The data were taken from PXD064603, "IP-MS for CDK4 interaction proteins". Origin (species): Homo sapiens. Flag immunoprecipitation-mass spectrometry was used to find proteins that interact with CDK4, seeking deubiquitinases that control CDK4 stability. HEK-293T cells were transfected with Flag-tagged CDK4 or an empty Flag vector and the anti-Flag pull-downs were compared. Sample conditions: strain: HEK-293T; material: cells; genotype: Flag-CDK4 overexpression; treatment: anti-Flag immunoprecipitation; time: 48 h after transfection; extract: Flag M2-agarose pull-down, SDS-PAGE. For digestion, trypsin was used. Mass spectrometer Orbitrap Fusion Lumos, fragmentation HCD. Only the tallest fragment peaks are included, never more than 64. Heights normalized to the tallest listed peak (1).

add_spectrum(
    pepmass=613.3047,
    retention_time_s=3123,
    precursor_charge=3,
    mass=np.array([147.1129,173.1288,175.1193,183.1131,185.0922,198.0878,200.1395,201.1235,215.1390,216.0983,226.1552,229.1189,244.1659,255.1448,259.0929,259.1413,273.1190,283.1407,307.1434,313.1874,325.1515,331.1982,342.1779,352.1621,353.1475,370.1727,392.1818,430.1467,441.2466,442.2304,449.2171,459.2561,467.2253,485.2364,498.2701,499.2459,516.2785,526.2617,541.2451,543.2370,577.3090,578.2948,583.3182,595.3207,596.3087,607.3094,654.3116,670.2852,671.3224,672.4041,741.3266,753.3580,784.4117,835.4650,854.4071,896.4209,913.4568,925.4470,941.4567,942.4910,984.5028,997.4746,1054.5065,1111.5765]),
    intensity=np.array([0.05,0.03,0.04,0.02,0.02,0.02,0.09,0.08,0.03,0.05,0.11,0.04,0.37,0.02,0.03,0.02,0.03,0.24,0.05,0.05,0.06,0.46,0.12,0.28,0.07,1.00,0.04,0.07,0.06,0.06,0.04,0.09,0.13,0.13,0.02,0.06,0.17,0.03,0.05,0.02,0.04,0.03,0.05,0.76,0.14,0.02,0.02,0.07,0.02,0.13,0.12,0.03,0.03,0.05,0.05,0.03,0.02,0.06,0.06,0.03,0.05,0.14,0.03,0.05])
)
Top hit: LTGVEGNLEALAEYAC(+57.02)K (confidence 0.99)
Matched intensity: 16%; Backbone bonds with an ion: 9 of 16; Precursor neutral mass: 1836.892 Da; Order taken from the database: L1-T2, G3-L8, Y14-A15
Peak assignments: 147.1129 (y1), 307.1434 (y2), 541.2451 (y4), 670.2852 (y5), 741.3266 (y6), 854.4071 (y7), 925.4470 (y8), 215.1390 (b2), 784.4117 (b8), 913.4568 (b9), 984.5028 (b10), 654.3116 (b7-17), 244.1659 (a3), 607.3094 (precursor-18(3+))